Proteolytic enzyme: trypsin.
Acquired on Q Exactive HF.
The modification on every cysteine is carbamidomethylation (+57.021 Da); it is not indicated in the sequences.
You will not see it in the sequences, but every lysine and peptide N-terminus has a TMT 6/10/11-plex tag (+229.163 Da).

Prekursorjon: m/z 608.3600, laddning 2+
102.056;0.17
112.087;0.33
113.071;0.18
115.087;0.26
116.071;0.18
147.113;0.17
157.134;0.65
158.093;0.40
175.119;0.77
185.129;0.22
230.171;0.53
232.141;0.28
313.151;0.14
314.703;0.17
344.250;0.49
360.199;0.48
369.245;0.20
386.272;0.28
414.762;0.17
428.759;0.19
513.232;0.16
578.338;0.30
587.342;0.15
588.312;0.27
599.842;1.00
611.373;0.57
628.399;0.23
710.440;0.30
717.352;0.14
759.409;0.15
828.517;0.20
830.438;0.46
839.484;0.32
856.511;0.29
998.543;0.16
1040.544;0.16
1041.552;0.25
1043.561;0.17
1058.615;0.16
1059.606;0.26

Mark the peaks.
ion	m/z
y1	175.12
y2	232.14
y3	360.20
y5	588.31
y6	717.35
y7	830.44
b1	386.27
b3	628.40
b5	856.51
b5(2+)	428.76
y1-NH3	158.09
b3-NH3	611.37
b4-NH3	710.44
b5-NH3	839.48
a5	828.52
p-NH3(2+)	599.84
E immonium	102.06
R-NH3 immonium	112.09
tag ion	230.17

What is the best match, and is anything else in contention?
RLEVEQGR
Probability correct: 90%
Alternatives: none in contention

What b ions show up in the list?
b1, b3 and b5.

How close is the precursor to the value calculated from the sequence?
theoretical_mz=608.3540; error=+9.9 ppm.

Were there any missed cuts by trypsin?
Total missed: 1 (after R1).

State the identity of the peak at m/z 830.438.
The ion observed at m/z 830.438 is y7. It represents the last 7 residues (LEVEQGR), charge 1+.